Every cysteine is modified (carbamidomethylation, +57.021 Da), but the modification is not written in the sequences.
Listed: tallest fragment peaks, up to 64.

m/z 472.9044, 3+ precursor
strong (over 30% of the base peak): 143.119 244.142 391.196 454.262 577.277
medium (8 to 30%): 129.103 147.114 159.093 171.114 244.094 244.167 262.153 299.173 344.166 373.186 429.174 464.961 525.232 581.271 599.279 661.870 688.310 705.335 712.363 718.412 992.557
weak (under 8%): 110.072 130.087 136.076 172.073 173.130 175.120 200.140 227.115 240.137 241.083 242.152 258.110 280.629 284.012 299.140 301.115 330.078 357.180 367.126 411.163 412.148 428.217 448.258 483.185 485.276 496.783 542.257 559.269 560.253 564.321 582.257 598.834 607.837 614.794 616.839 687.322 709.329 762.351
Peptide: AVQEGNIQWESR [0.99]
Theoretical neutral mass: 1415.6793 Da; Mass error: +8.5 ppm; Intensity explained: 56%; Cleavages seen: 9 of 11; Neutral mass: 1415.691 Da; Order taken from the database: A1-V2, G5-N6
Annotation: 143.119 -> a2; 159.093 -> imm. W; 171.114 -> b2; 172.073 -> internal GN; 175.120 -> y1; 242.152 -> internal IQ; 244.142 -> y2-H2O; 258.110 -> internal QE; 262.153 -> y2; 280.629 -> y4-NH3^2+; 299.173 -> b3; 301.115 -> internal EGN; 344.166 -> y5-H2O^2+; 357.180 -> internal VQE; 373.186 -> y3-H2O; 391.196 -> y3; 428.217 -> b4; 429.174 -> internal QEGN; 559.269 -> y4-H2O; 560.253 -> y4-NH3; 577.277 -> y4; 581.271 -> b6-H2O; 582.257 -> b6-NH3; 599.279 -> b6; 614.794 -> y10-H2O^2+; 687.322 -> y5-H2O; 688.310 -> y5-NH3; 705.335 -> y5; 712.363 -> b7

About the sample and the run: Sample from Homo sapiens. Protease used: trypsin. The peptide ions were fragmented by HCD.